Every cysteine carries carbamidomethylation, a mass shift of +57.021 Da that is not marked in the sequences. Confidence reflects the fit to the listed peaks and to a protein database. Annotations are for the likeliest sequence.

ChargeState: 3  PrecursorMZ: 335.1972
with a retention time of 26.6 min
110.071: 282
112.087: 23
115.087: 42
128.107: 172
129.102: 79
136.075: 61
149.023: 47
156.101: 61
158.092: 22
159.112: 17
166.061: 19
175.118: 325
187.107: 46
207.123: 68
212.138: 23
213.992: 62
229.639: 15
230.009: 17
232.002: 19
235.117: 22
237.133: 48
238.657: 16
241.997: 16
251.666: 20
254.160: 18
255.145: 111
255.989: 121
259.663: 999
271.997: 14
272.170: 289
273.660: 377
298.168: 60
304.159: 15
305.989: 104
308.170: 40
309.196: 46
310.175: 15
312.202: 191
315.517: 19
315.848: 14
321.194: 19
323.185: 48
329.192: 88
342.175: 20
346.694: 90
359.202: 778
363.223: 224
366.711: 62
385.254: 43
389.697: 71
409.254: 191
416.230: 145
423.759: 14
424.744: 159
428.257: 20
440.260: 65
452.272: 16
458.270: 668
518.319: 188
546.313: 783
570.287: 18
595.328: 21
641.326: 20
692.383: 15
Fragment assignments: 110.071 (imm H), 112.087 (imm R-NH3), 128.107 (a1), 156.101 (b1), 158.092 (y1-NH3), 159.112 (int. VS-CO), 175.118 (y1), 187.107 (int. VS), 207.123 (int. PH-CO), 229.639 (y4++), 235.117 (int. PH), 237.133 (int. HV), 254.160 (y2-H2O), 255.145 (y2-NH3), 272.170 (y2), 273.660 (b4++), 298.168 (y5++), 312.202 (b2), 329.192 (prec-H2O+++), 342.175 (y3-NH3), 346.694 (y6++), 359.202 (y3), 366.711 (b6++), 409.254 (b3), 416.230 (y7-NH3++), 424.744 (y7++), 440.260 (y4-H2O), 458.270 (y4), 518.319 (a4), 546.313 (b4), 595.328 (y5), 692.383 (y6)
Peptide matches: {"(+42.01)-LRPHVSPR": "99%"}
Modifications: acetylation on the N-terminus; Calculated mass: 1002.5723 Da; Precursor error: -2.5 ppm; Matched intensity: 70%; Backbone bonds with an ion: 7 of 7; Protein's organism: Homo sapiens; Measured neutral mass: 1002.570 Da

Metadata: Species of origin: Homo sapiens. The digestion used trypsin. The fragments were produced by HCD.